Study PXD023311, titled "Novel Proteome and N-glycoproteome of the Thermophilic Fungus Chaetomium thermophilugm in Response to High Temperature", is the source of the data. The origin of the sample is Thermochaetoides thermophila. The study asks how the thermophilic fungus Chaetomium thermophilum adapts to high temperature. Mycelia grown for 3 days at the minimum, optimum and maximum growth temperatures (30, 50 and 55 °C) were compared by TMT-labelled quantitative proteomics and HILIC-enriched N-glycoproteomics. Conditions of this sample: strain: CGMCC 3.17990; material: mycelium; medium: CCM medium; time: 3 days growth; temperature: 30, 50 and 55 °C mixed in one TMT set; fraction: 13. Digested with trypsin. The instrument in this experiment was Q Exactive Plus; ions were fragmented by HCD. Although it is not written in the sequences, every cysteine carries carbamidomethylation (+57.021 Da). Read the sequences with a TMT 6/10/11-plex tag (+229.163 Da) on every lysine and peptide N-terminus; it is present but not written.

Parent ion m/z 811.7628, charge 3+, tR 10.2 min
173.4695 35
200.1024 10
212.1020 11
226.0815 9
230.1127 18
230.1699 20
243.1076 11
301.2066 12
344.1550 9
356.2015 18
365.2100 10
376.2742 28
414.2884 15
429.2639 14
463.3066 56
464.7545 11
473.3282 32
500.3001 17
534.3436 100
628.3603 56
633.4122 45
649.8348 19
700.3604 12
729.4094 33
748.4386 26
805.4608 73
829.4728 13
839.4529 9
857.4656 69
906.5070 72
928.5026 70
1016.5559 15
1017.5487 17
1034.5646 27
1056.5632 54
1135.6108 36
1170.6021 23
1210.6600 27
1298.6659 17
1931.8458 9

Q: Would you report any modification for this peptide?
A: No modifications to list.

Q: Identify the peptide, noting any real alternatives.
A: AQAQTQAQNQTQTGDVASK - 99%

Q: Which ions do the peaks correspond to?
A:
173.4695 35 n/a
200.1024 10 internal-QA
212.1020 11 internal-QT-H2O
226.0815 9 n/a
230.1127 18 internal-QT
230.1699 20 intact tag
243.1076 11 internal-QN
301.2066 12 b_1
344.1550 9 internal-NQT
356.2015 18 n/a
365.2100 10 n/a
376.2742 28 y_1
414.2884 15 n/a
429.2639 14 b_2
463.3066 56 y_2
464.7545 11 n/a
473.3282 32 n/a
500.3001 17 b_3
534.3436 100 y_3
628.3603 56 b_4
633.4122 45 y_4
649.8348 19 n/a
700.3604 12 n/a
729.4094 33 b_5
748.4386 26 y_5
805.4608 73 y_6
829.4728 13 a_6
839.4529 9 b_6-H2O
857.4656 69 b_6
906.5070 72 y_7
928.5026 70 b_7
1016.5559 15 y_8-H2O
1017.5487 17 n/a
1034.5646 27 y_8
1056.5632 54 b_8
1135.6108 36 y_9
1170.6021 23 b_9
1210.6600 27 n/a
1298.6659 17 b_10
1931.8458 9 n/a

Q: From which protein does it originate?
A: Uncharacterized protein (CTHT_0013360, G0S1F0, Chaetomium thermophilum), residues 383 to 401.

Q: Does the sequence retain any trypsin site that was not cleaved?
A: No site was missed.